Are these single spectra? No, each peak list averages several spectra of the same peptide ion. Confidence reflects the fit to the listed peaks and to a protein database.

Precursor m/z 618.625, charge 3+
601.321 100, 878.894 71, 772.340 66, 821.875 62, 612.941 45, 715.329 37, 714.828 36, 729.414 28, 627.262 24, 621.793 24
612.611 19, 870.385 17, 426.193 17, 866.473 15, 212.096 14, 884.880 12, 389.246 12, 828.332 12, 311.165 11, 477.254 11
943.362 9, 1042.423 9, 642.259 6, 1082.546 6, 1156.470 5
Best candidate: PNVDWC(cam)ESHKPDTIR
Estimated confidence: 0.99
Chemical formula: C79H120N24O26S
Calculated mass: 1852.8526 Da
Matched intensity: 90%
Residues whose order the peaks leave open: P11-D12, T13-R15
Labelled peaks:
311.17 b3
389.25 y3
426.19 b4
477.25 y8^2+
601.32 y5
612.61 precursor-H2O^3+
612.94 precursor-NH3^3+
621.79 y10^2+
627.26 b10^2+
714.83 y11^2+
715.33 y11^2+ isotope
729.41 y6
772.34 y12^2+
821.88 y13^2+
866.47 y7
870.39 y14-NH3^2+
878.89 y14^2+
1082.55 y9

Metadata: Sample source (organism): Zea mays. The spectra were recorded with CID fragmentation.